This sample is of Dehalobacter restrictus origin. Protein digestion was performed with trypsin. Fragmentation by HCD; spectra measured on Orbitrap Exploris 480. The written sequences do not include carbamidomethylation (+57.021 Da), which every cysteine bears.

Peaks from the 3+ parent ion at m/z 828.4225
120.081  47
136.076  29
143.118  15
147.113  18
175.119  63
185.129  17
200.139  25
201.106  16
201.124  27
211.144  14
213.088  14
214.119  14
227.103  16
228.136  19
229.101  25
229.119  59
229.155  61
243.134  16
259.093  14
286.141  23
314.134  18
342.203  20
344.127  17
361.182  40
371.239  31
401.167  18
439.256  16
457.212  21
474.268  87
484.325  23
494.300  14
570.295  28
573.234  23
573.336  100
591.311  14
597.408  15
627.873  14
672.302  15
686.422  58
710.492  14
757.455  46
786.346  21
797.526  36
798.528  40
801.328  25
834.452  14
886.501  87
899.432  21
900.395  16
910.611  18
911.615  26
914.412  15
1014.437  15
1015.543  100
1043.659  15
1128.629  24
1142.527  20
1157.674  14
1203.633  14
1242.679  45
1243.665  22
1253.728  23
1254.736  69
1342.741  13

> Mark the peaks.
ion	m/z
y1 +R	175.119
y3 +AD	361.182
y4 +I	474.268
y5 +V	573.336
y6 +L	686.422
y7 +A	757.455
y8 +E	886.501
y9 +E	1015.543
y10 +L	1128.629
y11 +N	1242.679
b2 +LD	229.119
b3 +I	342.203
b4 +P	439.256
b5 +M	570.295
b11	1142.527
a2	201.124
int(AL)	185.129
int(NL-CO)	200.139
int(PM-CO)	201.106
int(IP)	211.144
int(VN)	214.119
int(PE)	227.103
int(NL)	228.136
int(PM)	229.101
int(LE)	243.134
int(EE)	259.093
int(PES)	314.134
int(DIPM)	457.212
int(PESGMA)	573.234

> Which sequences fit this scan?
LDIPMPESGMAVNLEEALVIADR (99%)

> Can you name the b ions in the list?
b2, b3, b4, b5 and b11.

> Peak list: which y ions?
y1, y3, y4, y5, y6, y7, y8, y9, y10 and y11.

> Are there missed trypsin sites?
It has none.

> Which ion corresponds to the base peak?
The signal at m/z 1015.543 corresponds to y9, namely the last 9 residues (EEALVIADR), charge 1+.